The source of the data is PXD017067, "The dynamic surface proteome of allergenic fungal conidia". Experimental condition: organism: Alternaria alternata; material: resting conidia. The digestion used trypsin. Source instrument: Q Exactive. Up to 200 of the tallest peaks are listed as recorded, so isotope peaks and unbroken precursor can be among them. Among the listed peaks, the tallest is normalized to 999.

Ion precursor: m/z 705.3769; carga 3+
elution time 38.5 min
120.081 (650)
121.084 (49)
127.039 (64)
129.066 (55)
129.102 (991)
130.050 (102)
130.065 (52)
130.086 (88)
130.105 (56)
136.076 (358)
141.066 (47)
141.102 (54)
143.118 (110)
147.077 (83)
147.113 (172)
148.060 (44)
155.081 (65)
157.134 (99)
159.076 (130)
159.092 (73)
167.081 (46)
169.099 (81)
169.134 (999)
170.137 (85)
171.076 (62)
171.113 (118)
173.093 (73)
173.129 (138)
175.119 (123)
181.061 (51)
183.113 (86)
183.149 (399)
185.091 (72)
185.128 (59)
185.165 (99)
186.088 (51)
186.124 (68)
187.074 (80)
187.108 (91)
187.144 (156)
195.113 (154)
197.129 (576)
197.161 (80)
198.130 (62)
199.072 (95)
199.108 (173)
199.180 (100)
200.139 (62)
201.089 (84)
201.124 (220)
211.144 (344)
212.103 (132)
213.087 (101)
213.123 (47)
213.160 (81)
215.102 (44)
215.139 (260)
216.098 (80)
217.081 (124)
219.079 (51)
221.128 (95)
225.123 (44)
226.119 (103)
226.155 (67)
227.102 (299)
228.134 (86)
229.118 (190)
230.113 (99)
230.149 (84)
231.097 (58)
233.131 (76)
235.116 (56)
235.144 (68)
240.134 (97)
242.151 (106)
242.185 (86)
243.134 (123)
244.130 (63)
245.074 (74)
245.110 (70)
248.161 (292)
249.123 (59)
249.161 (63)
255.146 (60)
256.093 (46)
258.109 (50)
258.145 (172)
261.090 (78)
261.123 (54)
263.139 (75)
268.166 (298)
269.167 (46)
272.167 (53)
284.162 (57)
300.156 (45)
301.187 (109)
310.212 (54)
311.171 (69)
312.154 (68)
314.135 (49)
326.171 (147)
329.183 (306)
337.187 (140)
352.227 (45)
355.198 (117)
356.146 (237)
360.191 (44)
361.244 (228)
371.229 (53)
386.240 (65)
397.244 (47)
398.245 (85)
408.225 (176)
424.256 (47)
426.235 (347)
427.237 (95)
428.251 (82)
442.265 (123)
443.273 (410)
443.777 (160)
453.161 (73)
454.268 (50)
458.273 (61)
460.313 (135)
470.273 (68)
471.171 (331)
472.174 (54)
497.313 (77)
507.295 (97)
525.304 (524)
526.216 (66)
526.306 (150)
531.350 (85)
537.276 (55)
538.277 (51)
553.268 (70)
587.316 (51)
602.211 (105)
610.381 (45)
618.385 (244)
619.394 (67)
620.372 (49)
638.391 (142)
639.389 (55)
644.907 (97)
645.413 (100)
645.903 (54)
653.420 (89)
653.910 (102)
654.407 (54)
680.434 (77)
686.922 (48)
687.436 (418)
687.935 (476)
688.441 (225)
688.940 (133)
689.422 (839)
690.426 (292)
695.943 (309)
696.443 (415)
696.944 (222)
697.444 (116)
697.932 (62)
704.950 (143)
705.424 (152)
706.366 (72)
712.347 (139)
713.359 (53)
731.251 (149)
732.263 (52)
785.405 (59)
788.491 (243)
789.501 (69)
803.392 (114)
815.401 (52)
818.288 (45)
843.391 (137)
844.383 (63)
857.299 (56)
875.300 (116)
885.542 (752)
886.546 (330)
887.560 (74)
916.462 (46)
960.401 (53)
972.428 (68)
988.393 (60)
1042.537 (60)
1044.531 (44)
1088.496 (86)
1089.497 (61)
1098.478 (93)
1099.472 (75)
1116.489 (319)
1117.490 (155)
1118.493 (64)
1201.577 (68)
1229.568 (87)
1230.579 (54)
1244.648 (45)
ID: KLPEEDMESGLPVASAVITK, probability 0.90
Modifications: none | Calculated monoisotopic mass: 2113.0977 Da | Precursor mass error: +5.3 ppm | Share of listed intensity explained: 39% | Cleavages seen: 14 of 19
Assigned peaks: 147.113 y1, 248.161 y2, 361.244 y3, 460.313 y4, 531.350 y5, 618.385 y6, 689.422 y7, 788.491 y8, 885.542 y9, 443.273 y9^2+, 242.185 b2, 712.347 b6, 843.391 b7, 972.428 b8, 1116.489 b10, 1229.568 b11, 713.359 b13^2+, 129.102 y1-H2O, 130.086 y1-NH3, 230.149 y2-H2O, 301.187 y6-NH3^2+, 386.240 y8-NH3^2+, 815.401 y16-NH3^2+, 1098.478 b10-H2O, 1088.496 a10, 1201.577 a11, 212.103 int(ASA-H2O), 230.113 int(ASA), 240.134 int(SGL-H2O), 258.145 int(SGL), 268.166 int(GLP), 310.212 int(LPV), 329.183 int(VASA), 355.198 int(SGLP), 356.146 int(PEE), 371.229 int(SAVI), 426.235 int(PVASA), 471.171 int(PEED), 525.304 int(PVASAV), 602.211 int(PEEDM), 731.251 int(PEEDME), 269.167 int(GLP) M+1, 427.237 int(PVASA) M+1, 443.777 y9^2+ M+1, 472.174 int(PEED) M+1, 526.306 int(PVASAV) M+1, 619.394 y6 M+1, 690.426 y7 M+1, 789.501 y8 M+1, 886.546 y9 M+1, 1089.497 a10 M+1, 1099.472 b10-H2O M+1, 1117.490 b10 M+1, 1118.493 b10 M+2, 1230.579 b11 M+1